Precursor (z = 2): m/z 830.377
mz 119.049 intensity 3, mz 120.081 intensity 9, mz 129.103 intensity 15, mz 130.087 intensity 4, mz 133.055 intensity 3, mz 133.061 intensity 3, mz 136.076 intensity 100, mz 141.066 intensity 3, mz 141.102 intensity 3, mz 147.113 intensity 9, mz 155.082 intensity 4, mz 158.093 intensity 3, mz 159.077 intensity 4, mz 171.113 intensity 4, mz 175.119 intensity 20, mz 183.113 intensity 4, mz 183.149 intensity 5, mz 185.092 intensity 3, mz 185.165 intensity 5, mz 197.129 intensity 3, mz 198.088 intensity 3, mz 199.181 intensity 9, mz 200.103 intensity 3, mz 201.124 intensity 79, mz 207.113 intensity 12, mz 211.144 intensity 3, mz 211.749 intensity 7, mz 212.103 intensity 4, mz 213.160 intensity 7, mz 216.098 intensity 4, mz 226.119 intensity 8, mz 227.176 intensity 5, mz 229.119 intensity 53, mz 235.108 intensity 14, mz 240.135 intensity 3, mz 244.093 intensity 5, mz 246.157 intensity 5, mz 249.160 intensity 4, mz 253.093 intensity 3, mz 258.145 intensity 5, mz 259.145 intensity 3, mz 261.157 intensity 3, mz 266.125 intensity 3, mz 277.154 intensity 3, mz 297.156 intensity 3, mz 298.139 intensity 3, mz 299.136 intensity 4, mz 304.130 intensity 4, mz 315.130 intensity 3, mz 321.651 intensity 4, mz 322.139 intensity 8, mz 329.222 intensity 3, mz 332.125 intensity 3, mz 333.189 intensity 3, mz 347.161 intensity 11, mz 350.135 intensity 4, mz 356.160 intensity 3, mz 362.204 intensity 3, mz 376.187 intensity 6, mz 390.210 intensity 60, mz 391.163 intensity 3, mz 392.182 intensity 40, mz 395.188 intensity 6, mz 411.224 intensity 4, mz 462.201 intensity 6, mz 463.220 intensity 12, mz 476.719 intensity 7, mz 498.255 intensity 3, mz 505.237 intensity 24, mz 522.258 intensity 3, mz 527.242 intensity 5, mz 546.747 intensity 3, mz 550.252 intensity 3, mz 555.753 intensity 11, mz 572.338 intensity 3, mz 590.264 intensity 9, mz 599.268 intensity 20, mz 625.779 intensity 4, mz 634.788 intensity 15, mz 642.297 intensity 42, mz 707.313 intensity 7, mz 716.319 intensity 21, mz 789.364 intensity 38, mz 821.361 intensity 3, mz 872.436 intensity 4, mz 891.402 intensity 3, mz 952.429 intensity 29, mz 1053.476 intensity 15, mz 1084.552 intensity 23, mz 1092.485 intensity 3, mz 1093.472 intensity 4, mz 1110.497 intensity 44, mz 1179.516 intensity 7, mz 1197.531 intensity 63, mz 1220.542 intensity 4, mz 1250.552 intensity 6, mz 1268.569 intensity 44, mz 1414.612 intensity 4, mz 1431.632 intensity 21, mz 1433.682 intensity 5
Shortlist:
* DIYASGTYFHDGSAR - 99%
Chemical formula: C73H102N20O25
Matched intensity: 79%
Bonds covered: 13 of 14
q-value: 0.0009
Observed mass: 1658.739 Da
Residues the ladder does not order: D1-I2
Explained peaks: 175.119 y(1) +R, 246.157 y(2) +A, 333.189 y(3) +S, 390.210 y(4) +G, 505.237 y(5) +D, 642.297 y(6) +H, 789.364 y(7) +F, 395.188 y(7)²⁺, 952.429 y(8) +Y, 476.719 y(8)²⁺, 1053.476 y(9) +T, 527.242 y(9)²⁺, 1110.497 y(10) +G, 555.753 y(10)²⁺, 1197.531 y(11) +S, 599.268 y(11)²⁺, 1268.569 y(12) +A, 634.788 y(12)²⁺, 1431.632 y(13) +Y, 716.319 y(13)²⁺, 229.119 b(2) +DI, 392.182 b(3) +Y, 463.220 b(4) +A, 550.252 b(5) +S, 158.093 y(1)-NH3, 1092.485 y(10)-H2O, 1093.472 y(10)-NH3, 546.747 y(10)-H2O²⁺, 1179.516 y(11)-H2O, 590.264 y(11)-H2O²⁺, 1250.552 y(12)-H2O, 625.779 y(12)-H2O²⁺, 707.313 y(13)-H2O²⁺, 201.124 a(2), 522.258 a(5), 141.066 internal-AS-H2O, 159.077 internal-AS, 198.088 internal-ASG-H2O, 207.113 internal-YA-CO, 216.098 internal-ASG, 235.108 internal-YA, 249.160 internal-IY-CO, 253.093 internal-HD, 277.154 internal-IY, 304.130 internal-YAS-H2O, 322.139 internal-YAS, 120.081 imm(F), 136.076 imm(Y)

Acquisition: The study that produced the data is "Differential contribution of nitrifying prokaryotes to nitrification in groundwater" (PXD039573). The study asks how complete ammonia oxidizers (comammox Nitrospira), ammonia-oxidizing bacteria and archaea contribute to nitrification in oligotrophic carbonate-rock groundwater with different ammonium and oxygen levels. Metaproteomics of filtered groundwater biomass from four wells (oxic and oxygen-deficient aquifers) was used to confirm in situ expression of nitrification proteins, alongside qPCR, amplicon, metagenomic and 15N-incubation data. Sample details: material: groundwater filter biomass (0.2 µm); setting: karstic carbonate rock aquifer groundwater; extract: phenol-chloroform protein extract, in-gel tryptic digest. Proteins were cut into peptides with trypsin. Run on Q Exactive HF, fragmented with HCD.